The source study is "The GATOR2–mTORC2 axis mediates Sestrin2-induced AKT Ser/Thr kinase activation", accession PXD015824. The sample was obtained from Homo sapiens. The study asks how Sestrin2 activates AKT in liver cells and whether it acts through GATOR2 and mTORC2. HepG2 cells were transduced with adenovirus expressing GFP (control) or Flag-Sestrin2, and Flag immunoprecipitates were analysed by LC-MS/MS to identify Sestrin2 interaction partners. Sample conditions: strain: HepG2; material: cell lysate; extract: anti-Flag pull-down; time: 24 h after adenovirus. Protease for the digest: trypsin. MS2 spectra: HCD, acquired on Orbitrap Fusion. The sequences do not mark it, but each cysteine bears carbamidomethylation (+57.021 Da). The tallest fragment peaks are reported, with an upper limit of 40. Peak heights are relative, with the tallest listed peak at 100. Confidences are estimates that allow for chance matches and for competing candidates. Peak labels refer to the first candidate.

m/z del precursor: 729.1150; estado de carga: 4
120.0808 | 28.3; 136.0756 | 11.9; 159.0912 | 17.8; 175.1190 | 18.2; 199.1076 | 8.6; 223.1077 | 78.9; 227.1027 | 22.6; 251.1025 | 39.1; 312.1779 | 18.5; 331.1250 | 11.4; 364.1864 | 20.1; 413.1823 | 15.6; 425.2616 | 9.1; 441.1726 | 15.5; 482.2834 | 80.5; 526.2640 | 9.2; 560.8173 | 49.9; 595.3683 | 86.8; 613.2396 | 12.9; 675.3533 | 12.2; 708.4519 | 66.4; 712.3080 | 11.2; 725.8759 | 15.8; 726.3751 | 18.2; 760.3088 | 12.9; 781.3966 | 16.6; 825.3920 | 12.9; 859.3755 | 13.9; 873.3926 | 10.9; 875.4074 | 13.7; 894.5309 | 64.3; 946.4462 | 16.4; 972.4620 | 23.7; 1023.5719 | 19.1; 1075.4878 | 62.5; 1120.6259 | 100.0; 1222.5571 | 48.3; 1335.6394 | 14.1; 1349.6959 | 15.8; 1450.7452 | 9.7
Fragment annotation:
y1 +R 175.12
y2 +H 312.18
y3 +L 425.26
y4 +G 482.28
y5 +L 595.37
y6 +L 708.45
y7 +W 894.53
y8 +E 1023.57
y9 +P 1120.63
y9^2+ 560.82
y12 +GGD 1349.70
y12^2+ 675.35
y13 +T 1450.75
y13^2+ 725.88
b2 +SY 251.10
b3 +L 364.19
b8 875.41
b9 +A 946.45
b10 +E 1075.49
b11 +F 1222.56
b12 +L 1335.64
y14-NH3^2+ 781.40
a2 223.11
internal-PE-CO 199.11
internal-PE 227.10
internal-TGGD 331.13
internal-PEW 413.18
internal-PEWL 526.26
immonium F 120.08
immonium Y 136.08
immonium W 159.09
y13^2+ isotope 726.38
First choice: SYLVGSHMAEFLQTGGDPEWLLGLHR
ID confidence: 99%
Other candidates: none
PTMs: none
Chemical formula: C132H197N35O38S
Calculated monoisotopic mass: 2912.4279 Da
Intensity explained: 90%
Backbone bonds with an ion: 18 of 25
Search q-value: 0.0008
Source protein: Sestrin-2 (SESN2, P58004)
Position in protein: 126-151
Organism: Homo sapiens
Precursor neutral mass: 2912.431 Da